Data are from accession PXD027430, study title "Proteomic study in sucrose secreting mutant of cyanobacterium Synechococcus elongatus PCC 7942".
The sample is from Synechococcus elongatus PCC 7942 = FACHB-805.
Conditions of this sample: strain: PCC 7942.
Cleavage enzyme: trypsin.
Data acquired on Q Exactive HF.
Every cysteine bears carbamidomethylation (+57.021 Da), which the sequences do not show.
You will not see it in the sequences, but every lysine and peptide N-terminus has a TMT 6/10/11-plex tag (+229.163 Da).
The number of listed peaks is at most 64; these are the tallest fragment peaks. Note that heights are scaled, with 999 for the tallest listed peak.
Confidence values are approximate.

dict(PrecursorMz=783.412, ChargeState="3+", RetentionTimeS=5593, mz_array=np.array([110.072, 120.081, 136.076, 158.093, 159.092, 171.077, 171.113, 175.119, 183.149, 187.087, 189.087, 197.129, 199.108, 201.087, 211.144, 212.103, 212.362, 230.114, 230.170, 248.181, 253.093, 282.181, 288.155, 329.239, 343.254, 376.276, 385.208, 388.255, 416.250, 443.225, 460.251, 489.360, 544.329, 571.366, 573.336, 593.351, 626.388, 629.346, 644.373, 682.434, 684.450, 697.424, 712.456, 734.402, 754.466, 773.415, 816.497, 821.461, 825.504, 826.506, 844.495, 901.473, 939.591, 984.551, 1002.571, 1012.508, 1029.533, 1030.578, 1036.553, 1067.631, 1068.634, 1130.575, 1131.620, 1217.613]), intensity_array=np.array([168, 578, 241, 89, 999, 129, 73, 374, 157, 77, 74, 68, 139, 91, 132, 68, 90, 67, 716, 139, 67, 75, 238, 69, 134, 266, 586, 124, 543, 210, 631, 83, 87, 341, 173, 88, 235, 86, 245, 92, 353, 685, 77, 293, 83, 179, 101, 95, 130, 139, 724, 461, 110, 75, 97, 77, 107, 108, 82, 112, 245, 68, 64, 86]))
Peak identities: 159.09 -> imm W, 844.50 -> b5, 230.17 -> whole tag, 697.42 -> b4, 460.25 -> y4, 120.08 -> imm F, 416.25 -> b1, 901.47 -> y9, 175.12 -> y1, 644.37 -> y6, 626.39 -> b3, 443.23 -> y4-NH3, 773.42 -> y7, 573.34 -> y5, 183.15 -> internal-PL-CO, 199.11 -> internal-PT, 211.14 -> internal-PL, 171.08 -> internal-TS-H2O, 388.26 -> a1, 1030.58 -> b6, 1029.53 -> y10, 816.50 -> a5, 1002.57 -> a6, 201.09 -> internal-AE, 158.09 -> y1-NH3, 1217.61 -> y12, 1012.51 -> y10-NH3, 282.18 -> internal-PLA, 189.09 -> internal-TS, 171.11 -> internal-PT-CO, 212.10 -> internal-TQ-H2O, 1130.58 -> y11, 230.11 -> internal-TQ, 1131.62 -> b7
Putative peptide: WPLAFWTSTQGAEALPTSR
Probability correct: 99%
Alternative assignments: -
Monoisotopic mass: 2347.2164 Da
Matched intensity: 65%
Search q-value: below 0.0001
Source protein: UDP-N-acetylmuramoylalanine--D-glutamate ligase (murD, Q31MM2)
Taxon: Synechococcus elongatus
Precursor neutral mass: 2347.214 Da
Stretches of unproven order: P2-L3, G11-A12, P16-S18
Apparently also in the isolation window: GSLGPIALELPPTA (2+, m/z 782.96): 288.16 -> y3, 385.21 -> y4, 544.33 -> b4, 754.47 -> b6, 825.50 -> b7, 1067.63 -> b9